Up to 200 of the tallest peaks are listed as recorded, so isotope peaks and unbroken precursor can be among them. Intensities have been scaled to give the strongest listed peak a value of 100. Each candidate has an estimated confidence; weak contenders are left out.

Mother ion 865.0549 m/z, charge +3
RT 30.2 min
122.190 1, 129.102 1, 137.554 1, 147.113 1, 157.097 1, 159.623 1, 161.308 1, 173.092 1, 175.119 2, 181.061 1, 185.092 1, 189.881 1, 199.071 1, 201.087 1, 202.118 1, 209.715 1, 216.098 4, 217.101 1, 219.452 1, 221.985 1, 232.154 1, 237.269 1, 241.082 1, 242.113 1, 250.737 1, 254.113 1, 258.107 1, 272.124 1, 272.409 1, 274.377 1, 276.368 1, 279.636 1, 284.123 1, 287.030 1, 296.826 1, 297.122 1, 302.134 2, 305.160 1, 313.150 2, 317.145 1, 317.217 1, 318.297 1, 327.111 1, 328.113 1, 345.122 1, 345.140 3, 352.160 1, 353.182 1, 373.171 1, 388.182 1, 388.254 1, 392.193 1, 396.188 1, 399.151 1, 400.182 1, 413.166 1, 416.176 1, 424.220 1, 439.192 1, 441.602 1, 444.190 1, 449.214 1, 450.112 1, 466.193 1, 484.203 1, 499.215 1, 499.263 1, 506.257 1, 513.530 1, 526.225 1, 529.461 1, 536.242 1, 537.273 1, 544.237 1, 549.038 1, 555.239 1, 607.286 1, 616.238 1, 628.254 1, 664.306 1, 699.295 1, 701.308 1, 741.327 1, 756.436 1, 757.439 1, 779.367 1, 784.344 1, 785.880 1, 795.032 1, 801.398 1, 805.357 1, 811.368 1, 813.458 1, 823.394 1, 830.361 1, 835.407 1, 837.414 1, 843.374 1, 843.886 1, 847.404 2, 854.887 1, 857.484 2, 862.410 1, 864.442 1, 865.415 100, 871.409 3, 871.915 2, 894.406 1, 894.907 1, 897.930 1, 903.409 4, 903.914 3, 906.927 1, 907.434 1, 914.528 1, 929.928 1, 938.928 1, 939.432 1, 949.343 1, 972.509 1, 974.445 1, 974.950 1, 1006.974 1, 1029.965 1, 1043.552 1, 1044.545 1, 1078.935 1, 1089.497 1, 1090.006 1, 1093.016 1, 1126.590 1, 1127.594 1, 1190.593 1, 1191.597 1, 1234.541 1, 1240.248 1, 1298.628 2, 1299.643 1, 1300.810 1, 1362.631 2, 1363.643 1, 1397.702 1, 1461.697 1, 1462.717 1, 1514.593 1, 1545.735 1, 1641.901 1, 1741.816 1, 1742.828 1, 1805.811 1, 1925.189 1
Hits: {"SQEATEAAPSC[Carbamidomethyl]VGDM[Oxidation]ADTPRDAGLK": "99%"}
Monoisotopic mass: 2592.1432 Da
Precursor mass error: -0.1 ppm
Backbone bonds with an ion: 17 of 24
Protein's organism: Homo sapiens
Observed mass: 2592.143 Da
Assigned peaks:
- 129.102: y1-H2O
- 147.113: y1
- 199.071: b2-NH3
- 216.098: b2
- 217.101: b2 iso1
- 254.113: internal EAA-H2O
- 272.124: internal EAA
- 284.123: internal EAT-H2O
- 302.134: internal EAT
- 317.145: a3
- 317.217: y3
- 327.111: internal PSC[Carbamidomethyl]-H2O
- 328.113: b3-NH3
- 345.122: internal PSC[Carbamidomethyl]
- 345.140: b3
- 373.171: internal ATEA
- 388.182: a4
- 388.254: y4
- 399.151: b4-NH3
- 416.176: b4
- 444.190: internal PSC[Carbamidomethyl]V
- 499.215: b5-H2O
- 616.238: internal PSC[Carbamidomethyl]VGD
- 628.254: b6-H2O
- 699.295: b7-H2O
- 756.436: y7
- 757.439: y7 iso1
- 779.367: y15-CH4SO++
- 811.368: y15++
- 854.887: y16++
- 857.484: y8
- 871.409: y17-CH4SO++
- 871.915: y17-CH4SO++ iso1
- 894.406: y17-H2O++
- 894.907: y17-H2O++ iso1
- 903.409: y17++
- 903.914: y17++ iso1
- 906.927: y18-CH4SO++
- 907.434: y18-CH4SO++ iso1
- 929.928: y18-H2O++
- 938.928: y18++
- 939.432: y18++ iso1
- 972.509: y9
- 974.445: y19++
- 974.950: y19++ iso1
- 1029.965: y20-H2O++
- 1043.552: y10
- 1089.497: y21++
- 1090.006: y21++ iso1
- 1126.590: y11-CH4SO
- 1127.594: y11-CH4SO iso1
- 1298.628: y13-CH4SO
- 1362.631: y13
- 1363.643: y13 iso1
- 1397.702: y14-CH4SO
- 1461.697: y14
- 1741.816: y17-CH4SO
- 1742.828: y17-CH4SO iso1
- 1805.811: y17

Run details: The sample was obtained from Homo sapiens. Protease used: trypsin. How were the ions fragmented? By HCD.